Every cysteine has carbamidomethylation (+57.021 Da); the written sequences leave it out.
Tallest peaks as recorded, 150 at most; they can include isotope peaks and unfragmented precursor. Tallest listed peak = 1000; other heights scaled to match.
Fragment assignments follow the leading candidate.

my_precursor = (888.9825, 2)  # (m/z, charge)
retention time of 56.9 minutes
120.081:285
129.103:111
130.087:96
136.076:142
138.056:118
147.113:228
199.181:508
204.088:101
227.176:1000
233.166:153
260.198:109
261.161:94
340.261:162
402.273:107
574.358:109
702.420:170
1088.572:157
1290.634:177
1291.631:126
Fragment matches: 120.08 (immonium F), 129.10 (y1-H2O), 130.09 (y1-NH3), 147.11 (y1), 199.18 (a2), 227.18 (b2), 233.17 (int LF-CO), 260.20 (y2), 261.16 (int LF), 340.26 (b3), 402.27 (y4), 574.36 (b5), 702.42 (y8), 1088.57 (y12), 1290.63 (y14), 1291.63 (y14 M+1)
Candidates:
1. LLLFSDGNSQGATAAAIK: 99%
Modifications: none
Calculated mass: 1775.9418 Da
Explained intensity: 91%
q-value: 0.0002
From protein: Collagen alpha-1(VI) chain (COL6A1, A0A3Q2KM06)
Location: 938-955
Protein's organism: Equus caballus
Observed mass: 1775.950 Da
Order not shown by the fragments: G7-Q10, G11-A14

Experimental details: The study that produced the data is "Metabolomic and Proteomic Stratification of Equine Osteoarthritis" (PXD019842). The analysed material came from Equus caballus. Sample conditions: material: synovial fluid; extract: ProteoMiner depleted. The peptides come from proteins digested with trypsin. Note that the instrument was Q Exactive.